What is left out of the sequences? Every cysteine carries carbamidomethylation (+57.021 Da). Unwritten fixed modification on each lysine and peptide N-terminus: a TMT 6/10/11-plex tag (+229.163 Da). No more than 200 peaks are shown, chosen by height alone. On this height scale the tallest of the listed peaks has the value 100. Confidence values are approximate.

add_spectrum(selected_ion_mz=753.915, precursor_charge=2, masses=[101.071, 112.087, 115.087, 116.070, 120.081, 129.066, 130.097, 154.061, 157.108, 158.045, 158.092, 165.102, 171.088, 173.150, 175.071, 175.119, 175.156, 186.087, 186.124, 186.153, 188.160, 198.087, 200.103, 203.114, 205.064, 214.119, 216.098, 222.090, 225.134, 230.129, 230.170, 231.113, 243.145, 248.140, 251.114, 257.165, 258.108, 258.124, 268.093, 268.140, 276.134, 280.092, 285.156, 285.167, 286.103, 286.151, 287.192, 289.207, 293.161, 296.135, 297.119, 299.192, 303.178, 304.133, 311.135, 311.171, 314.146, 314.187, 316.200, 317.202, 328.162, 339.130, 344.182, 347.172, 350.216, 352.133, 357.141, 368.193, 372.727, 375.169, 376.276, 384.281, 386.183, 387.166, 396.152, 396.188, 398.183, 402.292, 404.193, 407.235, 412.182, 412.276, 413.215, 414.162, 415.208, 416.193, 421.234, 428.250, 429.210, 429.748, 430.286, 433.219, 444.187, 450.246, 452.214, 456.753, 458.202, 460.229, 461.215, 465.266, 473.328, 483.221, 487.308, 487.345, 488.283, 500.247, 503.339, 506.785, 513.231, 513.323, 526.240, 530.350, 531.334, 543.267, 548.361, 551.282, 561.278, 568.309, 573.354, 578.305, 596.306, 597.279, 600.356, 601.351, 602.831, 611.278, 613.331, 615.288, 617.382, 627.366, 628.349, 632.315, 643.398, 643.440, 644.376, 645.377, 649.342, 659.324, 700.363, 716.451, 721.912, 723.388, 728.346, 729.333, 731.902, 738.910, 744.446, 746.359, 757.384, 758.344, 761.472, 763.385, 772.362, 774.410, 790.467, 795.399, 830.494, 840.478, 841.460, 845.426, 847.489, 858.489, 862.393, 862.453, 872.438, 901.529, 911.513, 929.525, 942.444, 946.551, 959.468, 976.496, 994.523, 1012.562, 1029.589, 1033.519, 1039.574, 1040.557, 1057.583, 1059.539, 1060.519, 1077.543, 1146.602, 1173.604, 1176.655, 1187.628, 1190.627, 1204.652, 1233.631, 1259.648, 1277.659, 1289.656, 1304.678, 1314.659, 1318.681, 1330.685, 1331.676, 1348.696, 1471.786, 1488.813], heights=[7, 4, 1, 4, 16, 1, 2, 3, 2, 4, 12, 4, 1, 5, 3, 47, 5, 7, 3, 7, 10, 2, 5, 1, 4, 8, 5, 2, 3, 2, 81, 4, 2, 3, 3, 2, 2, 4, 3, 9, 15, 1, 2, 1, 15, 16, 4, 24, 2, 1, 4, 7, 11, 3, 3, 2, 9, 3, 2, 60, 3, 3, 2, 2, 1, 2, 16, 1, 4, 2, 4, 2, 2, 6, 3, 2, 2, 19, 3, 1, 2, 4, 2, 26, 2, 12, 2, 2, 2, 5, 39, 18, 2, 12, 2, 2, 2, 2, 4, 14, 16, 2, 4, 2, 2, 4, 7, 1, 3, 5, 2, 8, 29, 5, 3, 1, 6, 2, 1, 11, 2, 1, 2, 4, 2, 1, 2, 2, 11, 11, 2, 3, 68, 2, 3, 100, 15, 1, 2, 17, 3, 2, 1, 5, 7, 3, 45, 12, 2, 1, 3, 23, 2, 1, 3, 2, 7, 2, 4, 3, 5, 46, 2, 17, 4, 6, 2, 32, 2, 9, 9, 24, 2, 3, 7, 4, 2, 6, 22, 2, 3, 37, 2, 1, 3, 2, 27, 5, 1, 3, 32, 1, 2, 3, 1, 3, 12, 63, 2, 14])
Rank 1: SLTNVNAQFQR (confident, 99%)
Modifications: only the fixed ones | Molecular formula: C62[13C]4H108N19[15N]O20 | Theoretical neutral mass: 1505.8153 Da | Bonds covered: 10 of 10 | Observed mass: 1505.815 Da
Assignments: 175.12 [y1], 303.18 [y2], 450.25 [y3], 578.31 [y4], 649.34 [y5], 763.39 [y6], 862.45 [y7], 976.50 [y8], 1077.54 [y9], 1190.63 [y10], 317.20 [b1], 430.29 [b2], 531.33 [b3], 645.38 [b4], 744.45 [b5], 858.49 [b6], 929.53 [b7], 1057.58 [b8], 1204.65 [b9], 157.11 [y1-H2O], 158.09 [y1-NH3], 285.17 [y2-H2O], 286.15 [y2-NH3], 433.22 [y3-NH3], 561.28 [y4-NH3], 632.32 [y5-NH3], 746.36 [y6-NH3], 845.43 [y7-NH3], 959.47 [y8-NH3], 1059.54 [y9-H2O], 1060.52 [y9-NH3], 1173.60 [y10-NH3], 412.28 [b2-H2O], 513.32 [b3-H2O], 627.37 [b4-H2O], 628.35 [b4-NH3], 840.48 [b6-H2O], 841.46 [b6-NH3], 911.51 [b7-H2O], 1039.57 [b8-H2O], 1040.56 [b8-NH3], 1187.63 [b9-NH3], 289.21 [a1], 402.29 [a2], 503.34 [a3], 617.38 [a4], 716.45 [a5], 830.49 [a6], 901.53 [a7], 1029.59 [a8], 1176.66 [a9], 186.09 [int. NA], 186.12 [int. NV-CO], 198.09 [int. TN-H2O], 200.10 [int. AQ], 214.12 [int. NV], 216.10 [int. TN], 248.14 [int. QF-CO], 276.13 [int. QF], 285.16 [int. VNA], 314.15 [int. NAQ], 328.16 [int. NVN], 347.17 [int. AQF], 404.19 [int. QFQ], 413.22 [int. VNAQ], 428.25 [int. LTNV], 429.21 [int. TNVN], 461.22 [int. NAQF], 101.07 [imm. Q], 112.09 [imm. R-NH3], 120.08 [imm. F], 230.17 [tag ion]

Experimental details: Cleavage enzyme: trypsin. What were the spectra measured on? Orbitrap Fusion Lumos.